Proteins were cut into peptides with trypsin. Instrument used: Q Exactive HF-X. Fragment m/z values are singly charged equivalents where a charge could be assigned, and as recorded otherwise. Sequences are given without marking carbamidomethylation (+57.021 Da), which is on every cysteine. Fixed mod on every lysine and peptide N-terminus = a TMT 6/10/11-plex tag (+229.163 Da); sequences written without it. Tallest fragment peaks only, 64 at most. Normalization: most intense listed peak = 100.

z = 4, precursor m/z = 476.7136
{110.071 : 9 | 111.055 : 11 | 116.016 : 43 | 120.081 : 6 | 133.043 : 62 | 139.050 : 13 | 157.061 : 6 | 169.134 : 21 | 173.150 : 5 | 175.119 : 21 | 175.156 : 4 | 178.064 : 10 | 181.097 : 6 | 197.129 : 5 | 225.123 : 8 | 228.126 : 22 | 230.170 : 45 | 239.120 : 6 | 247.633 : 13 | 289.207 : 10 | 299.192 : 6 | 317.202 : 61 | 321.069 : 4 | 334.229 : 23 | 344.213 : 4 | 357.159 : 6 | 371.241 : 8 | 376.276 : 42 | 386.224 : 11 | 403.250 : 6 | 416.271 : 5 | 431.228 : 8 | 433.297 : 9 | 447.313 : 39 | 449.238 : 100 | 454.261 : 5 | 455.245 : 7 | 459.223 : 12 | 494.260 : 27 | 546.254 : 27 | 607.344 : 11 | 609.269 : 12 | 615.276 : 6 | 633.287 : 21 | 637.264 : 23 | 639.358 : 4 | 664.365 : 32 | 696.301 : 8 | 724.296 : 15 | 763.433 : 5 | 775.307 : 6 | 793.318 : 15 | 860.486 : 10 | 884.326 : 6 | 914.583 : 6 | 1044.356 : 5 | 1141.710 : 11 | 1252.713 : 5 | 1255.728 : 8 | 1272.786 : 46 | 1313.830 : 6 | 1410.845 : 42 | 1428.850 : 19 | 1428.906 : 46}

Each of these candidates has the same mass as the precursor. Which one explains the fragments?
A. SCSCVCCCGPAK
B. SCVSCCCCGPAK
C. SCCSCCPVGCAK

(C)
The b and y ion matches total 4 for A, 3 for B and 11 for C.

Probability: 99%
Ions assigned:
  449.238 a2
  133.043 imm C(cam)
  317.202 b1
  230.170 tag ion
  376.276 y1
  447.313 y2
  664.365 y4
  637.264 b3
  724.296 b4
  459.223 b2-H2O
  609.269 a3
  607.344 y3
  289.207 a1
  860.486 y6
  696.301 a4
  357.159 int(CPV)
  884.326 b5
  1044.356 b6
  763.433 y5